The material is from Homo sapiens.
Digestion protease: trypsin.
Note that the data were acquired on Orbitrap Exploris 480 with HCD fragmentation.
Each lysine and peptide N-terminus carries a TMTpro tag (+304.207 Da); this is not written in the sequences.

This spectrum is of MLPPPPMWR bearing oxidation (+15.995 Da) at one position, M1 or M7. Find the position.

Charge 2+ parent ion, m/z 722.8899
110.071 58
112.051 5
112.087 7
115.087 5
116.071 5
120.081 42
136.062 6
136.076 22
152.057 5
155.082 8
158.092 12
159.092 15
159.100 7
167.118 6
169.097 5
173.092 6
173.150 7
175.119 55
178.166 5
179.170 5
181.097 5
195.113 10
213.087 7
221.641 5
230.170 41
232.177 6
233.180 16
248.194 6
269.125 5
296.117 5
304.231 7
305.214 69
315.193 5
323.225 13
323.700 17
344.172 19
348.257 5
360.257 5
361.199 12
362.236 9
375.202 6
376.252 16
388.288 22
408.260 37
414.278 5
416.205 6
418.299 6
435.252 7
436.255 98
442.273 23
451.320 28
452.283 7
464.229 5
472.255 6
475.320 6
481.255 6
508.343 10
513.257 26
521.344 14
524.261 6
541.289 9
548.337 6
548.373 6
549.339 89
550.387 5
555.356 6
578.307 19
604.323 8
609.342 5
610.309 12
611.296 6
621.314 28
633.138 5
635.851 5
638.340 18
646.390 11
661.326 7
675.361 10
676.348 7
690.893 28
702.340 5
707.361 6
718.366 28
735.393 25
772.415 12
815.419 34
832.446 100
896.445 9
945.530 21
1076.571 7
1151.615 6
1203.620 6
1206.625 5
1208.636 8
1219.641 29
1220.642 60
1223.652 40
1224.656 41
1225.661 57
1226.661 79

Looking at b1 at 436.255, b2 at 549.339 and b3 at 646.390, the match is with M7, not with M1. The peptide is MLPPPPM[Oxidation]WR, with the modification on M7.

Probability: 0.99
Labelled peaks: 112.087 [imm(R-NH3)] | 158.092 [y1-NH3] | 159.092 [imm(W)] | 175.119 [y1] | 305.214 [cleaved tag] | 344.172 [y2-NH3] | 361.199 [y2] | 408.260 [a1] | 436.255 [b1] | 521.344 [a2] | 541.289 [y4-CH4SO] | 549.339 [b2] | 638.340 [y5-CH4SO] | 646.390 [b3] | 690.893 [p-CH4SO^2] | 702.340 [y5] | 735.393 [y6-CH4SO] | 832.446 [y7-CH4SO] | 896.445 [y7] | 945.530 [y8-CH4SO]